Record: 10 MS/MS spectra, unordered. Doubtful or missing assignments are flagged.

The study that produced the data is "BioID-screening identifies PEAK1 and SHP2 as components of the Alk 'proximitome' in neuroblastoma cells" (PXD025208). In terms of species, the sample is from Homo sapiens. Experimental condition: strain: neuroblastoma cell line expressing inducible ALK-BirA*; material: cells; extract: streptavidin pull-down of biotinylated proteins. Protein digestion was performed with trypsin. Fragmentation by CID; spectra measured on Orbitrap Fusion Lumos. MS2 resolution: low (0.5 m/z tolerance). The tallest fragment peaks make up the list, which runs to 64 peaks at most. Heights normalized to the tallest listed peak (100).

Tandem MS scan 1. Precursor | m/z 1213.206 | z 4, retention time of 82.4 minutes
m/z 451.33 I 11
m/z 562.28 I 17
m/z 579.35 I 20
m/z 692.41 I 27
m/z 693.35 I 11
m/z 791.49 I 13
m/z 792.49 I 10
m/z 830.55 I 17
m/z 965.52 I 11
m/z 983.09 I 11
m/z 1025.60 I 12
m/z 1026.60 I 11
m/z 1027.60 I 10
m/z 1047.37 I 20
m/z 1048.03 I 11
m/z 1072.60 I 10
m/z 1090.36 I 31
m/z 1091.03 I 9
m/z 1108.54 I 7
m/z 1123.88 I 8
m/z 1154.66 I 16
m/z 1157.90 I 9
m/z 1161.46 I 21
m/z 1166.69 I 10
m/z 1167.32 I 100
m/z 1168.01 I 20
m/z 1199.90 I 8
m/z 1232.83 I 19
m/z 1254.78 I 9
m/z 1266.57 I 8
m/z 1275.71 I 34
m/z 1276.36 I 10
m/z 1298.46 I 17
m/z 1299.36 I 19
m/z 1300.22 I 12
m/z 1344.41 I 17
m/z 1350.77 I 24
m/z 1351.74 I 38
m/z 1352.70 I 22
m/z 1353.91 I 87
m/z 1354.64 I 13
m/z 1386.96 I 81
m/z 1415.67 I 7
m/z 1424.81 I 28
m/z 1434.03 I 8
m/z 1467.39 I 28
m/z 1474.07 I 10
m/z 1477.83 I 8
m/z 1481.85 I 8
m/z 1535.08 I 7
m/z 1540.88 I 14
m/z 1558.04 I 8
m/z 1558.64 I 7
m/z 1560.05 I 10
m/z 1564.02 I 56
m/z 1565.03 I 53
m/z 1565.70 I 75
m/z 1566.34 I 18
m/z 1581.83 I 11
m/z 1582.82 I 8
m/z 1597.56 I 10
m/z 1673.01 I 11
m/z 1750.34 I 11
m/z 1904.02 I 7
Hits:
1. (+304.21)-DIK(+304.21)PQLELIEDEEK(+304.21)LK(+304.21)ETEPVEAYVIQK(+304.21) picked at isotope +2, 55%
2. (+304.21)-DIK(+304.21)PQ(+0.98)LELIEDEEK(+304.21)LK(+304.21)ETEPVEAYVIQK(+304.21) picked at isotope +1, 45%
Either deamidation, or the instrument picked a heavier isotope.
Source protein: Microtubule-associated protein 1B (MAP1B, P46821)
Taxon: Homo sapiens
Observed mass: 4848.795 Da (M+2 peak)
Fragment ions (best match): 451.33 is y1, 562.28 is y2-NH3, 579.35 is y2, 692.41 is y3, 693.35 is y3+i, 791.49 is y4, 965.52 is b3, 1025.60 is y6, 1090.36 is b17^3, 1123.88 is b18^3, 1154.66 is y7, 1166.69 is b19^3, 1344.41 is y15^2, 1350.77 is y9, 1353.91 is b15^2, 1415.67 is b7-NH3

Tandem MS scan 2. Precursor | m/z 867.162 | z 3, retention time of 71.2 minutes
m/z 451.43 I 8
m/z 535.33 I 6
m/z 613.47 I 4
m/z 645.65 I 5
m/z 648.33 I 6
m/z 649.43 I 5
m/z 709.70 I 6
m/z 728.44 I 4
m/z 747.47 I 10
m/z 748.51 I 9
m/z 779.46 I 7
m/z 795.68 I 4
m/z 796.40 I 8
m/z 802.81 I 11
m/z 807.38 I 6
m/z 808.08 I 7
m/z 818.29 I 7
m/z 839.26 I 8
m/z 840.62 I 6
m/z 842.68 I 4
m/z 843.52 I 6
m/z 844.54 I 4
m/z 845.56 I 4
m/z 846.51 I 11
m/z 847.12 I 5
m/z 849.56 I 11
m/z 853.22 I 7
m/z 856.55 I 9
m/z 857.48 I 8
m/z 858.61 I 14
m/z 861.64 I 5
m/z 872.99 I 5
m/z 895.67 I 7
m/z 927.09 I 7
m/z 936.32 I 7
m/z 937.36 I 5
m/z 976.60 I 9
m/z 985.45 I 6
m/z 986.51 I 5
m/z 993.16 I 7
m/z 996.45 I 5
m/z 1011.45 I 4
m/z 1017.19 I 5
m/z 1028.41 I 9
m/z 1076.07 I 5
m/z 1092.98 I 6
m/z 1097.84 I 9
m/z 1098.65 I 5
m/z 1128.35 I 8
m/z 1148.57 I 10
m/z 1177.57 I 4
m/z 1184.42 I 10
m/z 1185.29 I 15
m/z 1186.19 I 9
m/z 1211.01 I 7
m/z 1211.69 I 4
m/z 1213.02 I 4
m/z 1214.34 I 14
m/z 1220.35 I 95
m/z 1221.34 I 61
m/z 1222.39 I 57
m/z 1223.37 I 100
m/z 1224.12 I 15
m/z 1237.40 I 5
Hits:
1. (+304.21)-TEIVFTGEK(+304.21)EQ(+0.98)LAQAVAR, 70%
2. something unlisted, 30%
Observed mass: 2598.464 Da
Fragment ions: 535.33 is b2, 648.33 is b3, 728.44 is y7, 747.47 is b4, 802.81 is y12^2, 927.09 is y14^2, 976.60 is y15^2, 993.16 is b12^2, 1028.41 is b13^2, 1097.84 is y17^2, 1128.35 is b15^2

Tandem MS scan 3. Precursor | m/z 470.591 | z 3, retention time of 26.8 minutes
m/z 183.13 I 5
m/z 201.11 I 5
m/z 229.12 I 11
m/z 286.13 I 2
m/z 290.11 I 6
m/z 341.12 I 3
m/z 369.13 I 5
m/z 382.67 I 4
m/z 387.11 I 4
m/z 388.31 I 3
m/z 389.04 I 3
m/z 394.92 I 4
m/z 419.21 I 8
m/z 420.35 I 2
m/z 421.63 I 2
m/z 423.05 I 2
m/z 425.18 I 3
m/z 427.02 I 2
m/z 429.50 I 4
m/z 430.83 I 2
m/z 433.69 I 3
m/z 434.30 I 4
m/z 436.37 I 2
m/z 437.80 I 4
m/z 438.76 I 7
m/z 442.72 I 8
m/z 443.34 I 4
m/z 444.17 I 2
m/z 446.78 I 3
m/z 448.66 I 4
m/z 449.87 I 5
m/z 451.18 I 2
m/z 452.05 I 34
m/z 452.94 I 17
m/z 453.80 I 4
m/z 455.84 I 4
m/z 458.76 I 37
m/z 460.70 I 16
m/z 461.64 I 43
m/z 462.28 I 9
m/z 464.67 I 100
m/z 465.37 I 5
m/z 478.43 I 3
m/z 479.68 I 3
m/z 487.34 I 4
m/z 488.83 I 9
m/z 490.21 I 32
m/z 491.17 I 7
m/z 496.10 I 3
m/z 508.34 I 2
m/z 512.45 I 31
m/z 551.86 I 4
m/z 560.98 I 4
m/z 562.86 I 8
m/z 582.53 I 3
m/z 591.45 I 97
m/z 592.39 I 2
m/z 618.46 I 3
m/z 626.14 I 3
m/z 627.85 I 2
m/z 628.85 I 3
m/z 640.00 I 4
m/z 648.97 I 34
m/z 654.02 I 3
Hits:
1. LDGTTK(+304.21)AEDR, 99%
Modified residues: a TMTpro tag on K6
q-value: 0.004
Source protein: SWI/SNF-related matrix-associated actin-dependent regulator of chromatin subfamily A member 4 (SMARCA4, P51532)
Taxon: Homo sapiens
Observed mass: 1408.751 Da
Fragment ions: 229.12 is b2, 286.13 is b3, 290.11 is y2, 387.11 is b4, 419.21 is y3, 420.35 is y3+i, 460.70 is b6^2, 461.64 is y5^2, 464.67 is precursor-H2O^3, 490.21 is y4, 491.17 is y4+i, 512.45 is y6^2, 562.86 is y7^2, 591.45 is y8^2, 648.97 is y9^2

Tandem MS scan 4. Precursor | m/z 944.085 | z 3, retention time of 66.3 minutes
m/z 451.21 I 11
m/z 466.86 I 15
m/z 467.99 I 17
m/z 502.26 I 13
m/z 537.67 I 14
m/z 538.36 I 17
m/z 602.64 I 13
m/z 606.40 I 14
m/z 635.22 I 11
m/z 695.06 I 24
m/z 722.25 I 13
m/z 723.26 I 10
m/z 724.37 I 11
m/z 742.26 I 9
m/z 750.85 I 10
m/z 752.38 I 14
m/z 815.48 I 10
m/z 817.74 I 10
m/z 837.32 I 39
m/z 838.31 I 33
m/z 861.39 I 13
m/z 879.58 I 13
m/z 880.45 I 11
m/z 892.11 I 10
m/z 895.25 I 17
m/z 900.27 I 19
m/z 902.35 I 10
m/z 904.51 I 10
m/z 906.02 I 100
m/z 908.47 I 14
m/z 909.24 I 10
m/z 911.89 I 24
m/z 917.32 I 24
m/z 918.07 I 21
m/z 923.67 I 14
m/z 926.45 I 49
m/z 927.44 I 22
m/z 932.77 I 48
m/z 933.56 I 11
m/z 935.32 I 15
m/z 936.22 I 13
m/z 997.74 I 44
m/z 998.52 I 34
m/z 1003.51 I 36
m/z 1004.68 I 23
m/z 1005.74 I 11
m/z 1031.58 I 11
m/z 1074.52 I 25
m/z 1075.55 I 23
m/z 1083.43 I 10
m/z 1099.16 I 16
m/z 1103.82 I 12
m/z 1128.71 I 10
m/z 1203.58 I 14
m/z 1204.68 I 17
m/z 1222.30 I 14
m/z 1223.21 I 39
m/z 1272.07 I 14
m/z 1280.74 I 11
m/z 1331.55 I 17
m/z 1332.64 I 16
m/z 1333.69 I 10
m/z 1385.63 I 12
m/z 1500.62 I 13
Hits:
1. (+304.21)-NLEEAAAAEQGGGC(+45.99)DQVDSS(+79.97)PVPR, 90%
Modified residues: a TMTpro tag on the N-terminus, methylthio (MMTS) blocking on C14 and phosphorylation on S20
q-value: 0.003
Source protein: Inner nuclear membrane protein Man1 (LEMD3, Q9Y2U8)
Taxon: Homo sapiens
Observed mass: 2829.233 Da
Fragment ions: 451.21 is y4-NH3, 635.22 is y5, 722.25 is y6, 837.32 is y7, 861.39 is b5, 904.51 is a6, 997.74 is b17^2, 1003.51 is b7, 1004.68 is b7+i, 1074.52 is b8, 1203.58 is b9, 1331.55 is b10, 1332.64 is b10+i, 1385.63 is y12

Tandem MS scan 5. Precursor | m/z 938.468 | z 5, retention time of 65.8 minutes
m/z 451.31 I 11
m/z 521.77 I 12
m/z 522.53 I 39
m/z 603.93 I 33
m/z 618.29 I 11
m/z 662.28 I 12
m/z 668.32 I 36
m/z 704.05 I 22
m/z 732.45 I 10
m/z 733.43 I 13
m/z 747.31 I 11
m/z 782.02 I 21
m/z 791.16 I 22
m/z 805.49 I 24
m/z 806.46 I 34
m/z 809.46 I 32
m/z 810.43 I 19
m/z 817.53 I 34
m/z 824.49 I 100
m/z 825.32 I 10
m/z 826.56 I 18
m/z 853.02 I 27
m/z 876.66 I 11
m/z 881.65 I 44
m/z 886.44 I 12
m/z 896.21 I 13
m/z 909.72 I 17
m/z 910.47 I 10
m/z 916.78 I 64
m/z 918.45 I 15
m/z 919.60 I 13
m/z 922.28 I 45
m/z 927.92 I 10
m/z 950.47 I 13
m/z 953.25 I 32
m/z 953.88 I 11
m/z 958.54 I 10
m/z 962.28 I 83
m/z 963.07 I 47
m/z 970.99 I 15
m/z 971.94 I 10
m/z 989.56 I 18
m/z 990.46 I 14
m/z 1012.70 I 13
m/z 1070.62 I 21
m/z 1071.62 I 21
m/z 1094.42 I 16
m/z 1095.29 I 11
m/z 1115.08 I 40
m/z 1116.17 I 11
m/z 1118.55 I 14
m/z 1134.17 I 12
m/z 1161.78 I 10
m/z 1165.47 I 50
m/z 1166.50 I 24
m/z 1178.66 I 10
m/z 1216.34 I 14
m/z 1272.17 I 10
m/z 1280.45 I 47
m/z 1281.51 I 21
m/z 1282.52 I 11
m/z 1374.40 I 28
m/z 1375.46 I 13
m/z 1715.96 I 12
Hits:
1. (+304.21)-QQTFPHYEASSATTSPFFK(+304.21)PPAQHLN(+0.98)GSAAFNGVDDGR picked at isotope +1, 85%
2. something unlisted, 15%
Modified residues: a TMTpro tag on the N-terminus, a TMTpro tag on K19 and deamidation on N26
Source protein: Protein numb homolog (NUMB, P49757)
Taxon: Homo sapiens
Observed mass: 4687.304 Da (M+1 peak)
Fragment ions: 522.53 is b6^2, 603.93 is b7^2, 618.29 is y6, 662.28 is b3, 668.32 is b8^2, 704.05 is b9^2, 732.45 is y7, 747.31 is b10^2, 809.46 is b4, 810.43 is b4+i, 826.56 is b12^2, 916.78 is y23^3, 922.28 is b19^3, 950.47 is y9, 962.28 is y19^2, 970.99 is b15^2, 1118.55 is y30^3, 1165.47 is y12, 1166.50 is y12+i, 1178.66 is y20^2 or a7, 1280.45 is y13, 1281.51 is y13+i, 1374.40 is y23^2

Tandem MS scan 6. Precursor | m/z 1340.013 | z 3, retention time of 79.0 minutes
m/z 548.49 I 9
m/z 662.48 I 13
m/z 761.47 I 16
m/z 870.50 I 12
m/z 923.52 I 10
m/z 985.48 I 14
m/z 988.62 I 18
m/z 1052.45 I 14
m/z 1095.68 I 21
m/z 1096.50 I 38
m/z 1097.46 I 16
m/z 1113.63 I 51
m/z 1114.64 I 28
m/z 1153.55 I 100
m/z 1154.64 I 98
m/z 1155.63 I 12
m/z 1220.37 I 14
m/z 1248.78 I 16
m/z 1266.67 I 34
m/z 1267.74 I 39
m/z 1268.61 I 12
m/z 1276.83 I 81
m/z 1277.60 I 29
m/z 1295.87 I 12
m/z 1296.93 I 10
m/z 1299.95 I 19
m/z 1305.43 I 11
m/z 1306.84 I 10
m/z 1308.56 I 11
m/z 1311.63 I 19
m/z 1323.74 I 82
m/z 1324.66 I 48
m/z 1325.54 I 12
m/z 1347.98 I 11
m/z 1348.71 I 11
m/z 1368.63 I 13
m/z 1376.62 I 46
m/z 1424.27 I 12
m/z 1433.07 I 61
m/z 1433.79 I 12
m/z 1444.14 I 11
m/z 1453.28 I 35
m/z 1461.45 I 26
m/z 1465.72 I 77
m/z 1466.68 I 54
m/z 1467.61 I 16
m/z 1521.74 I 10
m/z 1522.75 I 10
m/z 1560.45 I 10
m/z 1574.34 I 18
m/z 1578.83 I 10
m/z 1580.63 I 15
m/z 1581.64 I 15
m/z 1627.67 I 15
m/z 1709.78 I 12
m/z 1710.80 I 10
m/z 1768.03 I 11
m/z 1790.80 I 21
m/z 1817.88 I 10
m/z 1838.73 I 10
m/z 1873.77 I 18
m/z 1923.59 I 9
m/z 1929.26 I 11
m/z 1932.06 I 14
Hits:
1. (+304.21)-LSQQHSQPLPTGPGLEGFEEDGAALGPEAGEEVLPR picked at isotope +1, 99%
Modified residues: a TMTpro tag on the N-terminus
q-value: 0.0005
Source protein: Bromodomain-containing protein 1 (BRD1, O95696)
Taxon: Homo sapiens
Observed mass: 4017.017 Da (M+1 peak)
Fragment ions: 662.48 is b9^2, 761.47 is b4, 870.50 is y8, 923.52 is b15^2, 985.48 is b6, 1095.68 is b7-H2O, 1096.50 is y10, 1097.46 is y10+i, 1113.63 is b7, 1114.64 is b7+i, 1153.55 is y11, 1220.37 is y24^2, 1248.78 is y25^2, 1266.67 is y12, 1267.74 is b21-H2O^2, 1276.83 is b21^2, 1305.43 is b22^2, 1323.74 is b9, 1324.66 is b9+i, 1347.98 is y27^2, 1376.62 is b24^2, 1433.07 is b25^2, 1461.45 is b26^2, 1465.72 is y15, 1466.68 is y15+i, 1521.74 is b11, 1522.75 is b11+i, 1560.45 is y31^2, 1574.34 is b28^2, 1578.83 is b12, 1709.78 is y17, 1710.80 is y17+i, 1838.73 is y18, 1873.77 is b34^2

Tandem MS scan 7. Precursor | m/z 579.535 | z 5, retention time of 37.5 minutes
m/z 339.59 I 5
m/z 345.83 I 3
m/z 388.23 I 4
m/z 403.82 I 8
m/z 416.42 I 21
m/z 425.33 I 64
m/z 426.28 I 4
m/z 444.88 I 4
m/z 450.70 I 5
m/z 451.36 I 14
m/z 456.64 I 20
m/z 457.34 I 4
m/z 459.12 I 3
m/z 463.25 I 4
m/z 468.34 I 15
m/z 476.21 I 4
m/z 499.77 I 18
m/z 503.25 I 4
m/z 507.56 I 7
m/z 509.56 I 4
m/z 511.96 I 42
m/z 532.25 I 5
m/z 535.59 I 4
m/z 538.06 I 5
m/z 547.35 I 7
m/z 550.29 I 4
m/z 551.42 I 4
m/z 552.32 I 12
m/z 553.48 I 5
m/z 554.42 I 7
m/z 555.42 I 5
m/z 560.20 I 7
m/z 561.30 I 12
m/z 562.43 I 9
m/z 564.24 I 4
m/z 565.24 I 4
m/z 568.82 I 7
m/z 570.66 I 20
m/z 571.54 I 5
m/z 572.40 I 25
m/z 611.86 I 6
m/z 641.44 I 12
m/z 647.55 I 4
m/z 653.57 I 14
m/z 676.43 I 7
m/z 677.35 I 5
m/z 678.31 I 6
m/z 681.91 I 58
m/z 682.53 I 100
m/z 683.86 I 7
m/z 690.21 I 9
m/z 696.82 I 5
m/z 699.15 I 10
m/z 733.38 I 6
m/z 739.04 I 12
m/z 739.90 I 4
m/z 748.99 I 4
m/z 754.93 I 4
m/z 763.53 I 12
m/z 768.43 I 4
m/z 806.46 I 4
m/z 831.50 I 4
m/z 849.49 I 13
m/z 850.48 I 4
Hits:
1. (+304.21)-ASSQQEK(+304.21)EDK(+304.21)PAETK(+304.21) picked at isotope +1, 99%
Modified residues: a TMTpro tag on the N-terminus, a TMTpro tag on K7, a TMTpro tag on K10 and a TMTpro tag on K15
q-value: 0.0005
Source protein: LIM domain and actin-binding protein 1 (LIMA1, Q9UHB6)
Taxon: Homo sapiens
Observed mass: 2892.639 Da (M+1 peak)
Fragment ions: 425.33 is y5^2, 451.36 is y1, 463.25 is b2, 550.29 is b3, 552.32 is y2, 553.48 is y2+i, 641.44 is y6^2, 653.57 is y9^3, 678.31 is b4, 682.53 is b10^3, 699.15 is y7^2, 763.53 is y8^2, 849.49 is y5, 850.48 is y5+i

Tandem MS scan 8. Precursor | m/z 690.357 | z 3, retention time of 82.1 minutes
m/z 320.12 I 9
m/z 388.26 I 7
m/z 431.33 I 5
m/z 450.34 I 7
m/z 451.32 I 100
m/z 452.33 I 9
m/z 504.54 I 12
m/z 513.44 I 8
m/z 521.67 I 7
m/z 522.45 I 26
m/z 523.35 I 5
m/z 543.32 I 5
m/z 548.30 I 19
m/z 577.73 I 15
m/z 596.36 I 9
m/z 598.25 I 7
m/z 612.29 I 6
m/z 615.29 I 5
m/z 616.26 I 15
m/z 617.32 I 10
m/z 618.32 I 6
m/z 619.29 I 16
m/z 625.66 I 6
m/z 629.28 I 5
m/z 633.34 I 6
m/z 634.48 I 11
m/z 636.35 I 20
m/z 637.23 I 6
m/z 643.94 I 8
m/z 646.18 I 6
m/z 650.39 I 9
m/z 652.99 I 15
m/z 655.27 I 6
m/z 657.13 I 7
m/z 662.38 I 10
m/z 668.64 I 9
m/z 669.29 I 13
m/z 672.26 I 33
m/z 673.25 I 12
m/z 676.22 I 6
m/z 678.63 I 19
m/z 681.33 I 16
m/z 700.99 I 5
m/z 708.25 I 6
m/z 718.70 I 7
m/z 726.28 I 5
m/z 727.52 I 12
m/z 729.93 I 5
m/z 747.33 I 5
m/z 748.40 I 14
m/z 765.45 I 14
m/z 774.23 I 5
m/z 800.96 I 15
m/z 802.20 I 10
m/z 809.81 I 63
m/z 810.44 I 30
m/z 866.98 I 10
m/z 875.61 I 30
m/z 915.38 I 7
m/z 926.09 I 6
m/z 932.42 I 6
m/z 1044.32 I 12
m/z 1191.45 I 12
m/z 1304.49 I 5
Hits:
1. SMTPAQADLEFLENAK(+304.21), 99%
Modified residues: a TMTpro tag on K16
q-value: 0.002
Source protein: Protein 4.1 (EPB41, P11171)
Taxon: Homo sapiens
Observed mass: 2068.049 Da
Fragment ions: 320.12 is b3, 451.32 is y1, 452.33 is y1+i, 513.44 is y6^2, 522.45 is y2, 523.35 is y2+i, 577.73 is y7^2, 596.36 is b11^2, 598.25 is b6-H2O, 616.26 is b6, 619.29 is y3-NH3, 634.48 is y8^2, 636.35 is y3, 637.23 is y3+i, 643.94 is b12-H2O^2, 652.99 is b12^2, 669.29 is b7-H2O, 727.52 is y10^2, 747.33 is y4-H2O, 748.40 is y4-NH3, 765.45 is y4, 800.96 is b15-H2O^2, 809.81 is b15^2, 875.61 is y13^2, 915.38 is b9, 926.09 is y14^2, 1044.32 is b10, 1191.45 is b11, 1304.49 is b12

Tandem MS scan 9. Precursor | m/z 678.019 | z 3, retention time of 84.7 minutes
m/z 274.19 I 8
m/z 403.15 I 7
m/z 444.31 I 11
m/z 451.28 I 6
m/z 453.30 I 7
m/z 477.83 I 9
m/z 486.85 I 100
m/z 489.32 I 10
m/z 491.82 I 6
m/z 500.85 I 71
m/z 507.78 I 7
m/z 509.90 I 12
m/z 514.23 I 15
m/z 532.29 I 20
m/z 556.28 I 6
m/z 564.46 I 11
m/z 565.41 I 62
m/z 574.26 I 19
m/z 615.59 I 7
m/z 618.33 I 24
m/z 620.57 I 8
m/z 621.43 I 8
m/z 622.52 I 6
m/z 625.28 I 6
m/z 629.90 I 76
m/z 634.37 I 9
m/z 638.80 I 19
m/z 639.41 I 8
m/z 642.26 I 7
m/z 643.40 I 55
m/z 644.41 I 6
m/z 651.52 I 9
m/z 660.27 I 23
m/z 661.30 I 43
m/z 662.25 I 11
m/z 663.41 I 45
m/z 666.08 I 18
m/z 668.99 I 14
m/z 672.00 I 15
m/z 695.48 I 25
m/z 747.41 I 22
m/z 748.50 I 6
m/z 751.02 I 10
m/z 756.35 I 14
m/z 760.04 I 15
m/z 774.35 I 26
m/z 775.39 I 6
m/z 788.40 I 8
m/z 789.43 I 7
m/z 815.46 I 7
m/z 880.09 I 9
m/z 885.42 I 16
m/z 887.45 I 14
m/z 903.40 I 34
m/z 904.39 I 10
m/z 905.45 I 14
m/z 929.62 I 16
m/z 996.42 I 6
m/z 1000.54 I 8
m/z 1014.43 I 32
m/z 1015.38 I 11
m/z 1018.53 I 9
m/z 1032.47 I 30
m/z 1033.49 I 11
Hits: unknown
Observed mass: 2031.035 Da

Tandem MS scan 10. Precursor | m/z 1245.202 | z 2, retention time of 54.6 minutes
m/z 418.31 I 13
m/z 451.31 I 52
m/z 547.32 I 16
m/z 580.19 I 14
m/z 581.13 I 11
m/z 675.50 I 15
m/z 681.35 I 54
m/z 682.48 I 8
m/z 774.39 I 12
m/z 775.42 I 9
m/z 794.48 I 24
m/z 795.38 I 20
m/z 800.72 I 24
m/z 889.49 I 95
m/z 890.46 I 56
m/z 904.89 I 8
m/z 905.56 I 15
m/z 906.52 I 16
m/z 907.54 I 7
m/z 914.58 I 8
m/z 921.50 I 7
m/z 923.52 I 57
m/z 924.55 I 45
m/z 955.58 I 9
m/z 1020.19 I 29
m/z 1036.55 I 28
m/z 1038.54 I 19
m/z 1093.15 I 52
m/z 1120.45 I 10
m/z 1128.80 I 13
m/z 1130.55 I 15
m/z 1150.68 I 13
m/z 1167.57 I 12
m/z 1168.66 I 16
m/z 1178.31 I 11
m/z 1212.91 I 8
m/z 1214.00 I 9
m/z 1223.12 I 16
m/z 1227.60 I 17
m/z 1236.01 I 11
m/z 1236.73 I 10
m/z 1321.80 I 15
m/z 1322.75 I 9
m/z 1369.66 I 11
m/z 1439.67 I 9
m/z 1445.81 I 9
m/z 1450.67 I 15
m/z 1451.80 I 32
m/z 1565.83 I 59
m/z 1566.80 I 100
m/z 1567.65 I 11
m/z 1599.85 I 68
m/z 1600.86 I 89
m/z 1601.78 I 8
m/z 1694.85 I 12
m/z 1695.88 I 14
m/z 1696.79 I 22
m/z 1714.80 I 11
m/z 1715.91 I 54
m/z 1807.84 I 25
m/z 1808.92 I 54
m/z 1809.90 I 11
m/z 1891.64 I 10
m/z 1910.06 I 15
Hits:
1. (+304.21)-IEQVDK(+304.21)EDEITEK(+304.21) picked at isotope +1, 98%
Modified residues: a TMTpro tag on the N-terminus, a TMTpro tag on K6 and a TMTpro tag on K13
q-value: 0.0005
Source protein: Nucleolar protein 58 (NOP58, Q9Y2X3)
Taxon: Homo sapiens
Observed mass: 2488.389 Da (M+1 peak)
Fragment ions: 418.31 is b1, 451.31 is y1, 547.32 is b2, 675.50 is b3, 681.35 is y3, 682.48 is y3+i, 774.39 is b4, 794.48 is y4, 800.72 is y8^2, 889.49 is b5, 890.46 is b5+i, 904.89 is b10^2, 905.56 is y5-H2O, 906.52 is y5-NH3, 923.52 is y5, 1036.55 is y12^2, 1038.54 is y6, 1167.57 is y7, 1236.01 is precursor-H2O^2, 1321.80 is b6, 1322.75 is b6+i, 1565.83 is b8, 1599.85 is y8, 1694.85 is b9, 1695.88 is b9+i, 1714.80 is y9, 1807.84 is b10